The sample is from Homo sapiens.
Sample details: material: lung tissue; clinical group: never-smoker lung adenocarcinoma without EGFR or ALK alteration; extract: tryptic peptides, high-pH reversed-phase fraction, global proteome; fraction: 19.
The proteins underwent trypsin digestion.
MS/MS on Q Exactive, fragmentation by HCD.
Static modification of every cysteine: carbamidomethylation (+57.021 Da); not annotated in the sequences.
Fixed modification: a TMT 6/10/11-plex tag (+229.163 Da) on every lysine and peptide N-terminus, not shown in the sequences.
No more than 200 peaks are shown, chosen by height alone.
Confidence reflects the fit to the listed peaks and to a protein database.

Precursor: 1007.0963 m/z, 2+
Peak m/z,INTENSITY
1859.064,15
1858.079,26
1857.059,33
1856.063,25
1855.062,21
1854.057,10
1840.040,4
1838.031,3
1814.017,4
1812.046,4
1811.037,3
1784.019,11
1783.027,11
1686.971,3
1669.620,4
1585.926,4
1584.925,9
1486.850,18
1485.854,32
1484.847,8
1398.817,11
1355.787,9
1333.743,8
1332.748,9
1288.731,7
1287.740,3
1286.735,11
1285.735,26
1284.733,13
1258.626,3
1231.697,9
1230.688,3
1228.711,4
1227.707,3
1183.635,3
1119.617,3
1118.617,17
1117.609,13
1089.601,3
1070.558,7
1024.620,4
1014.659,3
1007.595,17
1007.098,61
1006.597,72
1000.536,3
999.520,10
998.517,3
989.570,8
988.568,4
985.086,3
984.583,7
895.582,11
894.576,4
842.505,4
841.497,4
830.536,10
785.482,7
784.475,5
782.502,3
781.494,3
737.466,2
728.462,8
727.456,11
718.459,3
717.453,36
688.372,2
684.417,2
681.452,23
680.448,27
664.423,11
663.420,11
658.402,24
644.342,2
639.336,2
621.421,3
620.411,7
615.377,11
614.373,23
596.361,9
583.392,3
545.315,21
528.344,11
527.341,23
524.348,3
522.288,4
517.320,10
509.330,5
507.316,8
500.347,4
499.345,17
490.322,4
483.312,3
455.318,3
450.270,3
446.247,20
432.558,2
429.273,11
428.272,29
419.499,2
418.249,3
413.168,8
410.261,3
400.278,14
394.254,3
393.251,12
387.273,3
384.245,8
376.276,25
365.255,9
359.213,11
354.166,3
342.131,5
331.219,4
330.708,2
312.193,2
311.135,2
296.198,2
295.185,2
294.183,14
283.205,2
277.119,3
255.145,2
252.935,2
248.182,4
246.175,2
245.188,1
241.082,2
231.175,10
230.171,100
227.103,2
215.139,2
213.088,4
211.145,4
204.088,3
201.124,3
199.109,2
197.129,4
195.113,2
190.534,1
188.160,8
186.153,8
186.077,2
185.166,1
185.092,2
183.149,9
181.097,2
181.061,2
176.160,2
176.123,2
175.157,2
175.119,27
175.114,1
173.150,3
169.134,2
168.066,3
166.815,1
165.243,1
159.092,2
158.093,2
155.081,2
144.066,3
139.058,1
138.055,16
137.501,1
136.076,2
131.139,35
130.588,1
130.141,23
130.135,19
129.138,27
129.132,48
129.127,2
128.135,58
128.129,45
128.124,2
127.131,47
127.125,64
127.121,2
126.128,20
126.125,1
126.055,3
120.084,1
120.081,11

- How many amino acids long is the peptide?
  It contains 14 residues.

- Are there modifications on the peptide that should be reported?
  No reportable modification.

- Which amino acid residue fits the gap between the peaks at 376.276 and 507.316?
  That is a gap of 131.040, so it matches methionine (M) (residue mass 131.040).

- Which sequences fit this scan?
  ESVLPEDAILPLMK, probable

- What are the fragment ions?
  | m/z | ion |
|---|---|
| 126.13 | reporter |
| 126.13 | reporter |
| 127.12 | reporter |
| 127.13 | reporter |
| 127.13 | reporter |
| 128.12 | reporter |
| 128.13 | reporter |
| 128.14 | reporter |
| 129.13 | reporter |
| 129.13 | reporter |
| 129.14 | reporter |
| 130.14 | reporter |
| 130.14 | reporter |
| 131.14 | reporter |
| 230.17 | whole tag |
| 231.18 | whole tag isotope |
| 331.22 | a1 |
| 342.13 | int. PED |
| 359.21 | b1 |
| 376.28 | y1 |
| 413.17 | int. PEDA |
| 418.25 | a2 |
| 446.25 | b2 |
| 507.32 | y2 |
| 517.32 | a3 |
| 545.32 | b3 |
| 639.34 | int. PEDAIL |
| 658.40 | b4 |
| 717.45 | y4 |
| 718.46 | y4 isotope |
| 784.48 | y12++ |
| 830.54 | y5 |
| 999.52 | b7 |
| 1014.66 | y7 |
| 1070.56 | b8 |
| 1183.64 | b9 |
| 1355.79 | y10 |

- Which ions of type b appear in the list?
  b1, b2, b3, b4, b7, b8 and b9.

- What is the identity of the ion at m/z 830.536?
  The ion y5 gives the peak at m/z 830.536; it corresponds to the last 5 residues (LPLMK), charge 1+.

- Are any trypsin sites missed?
  Count: 0.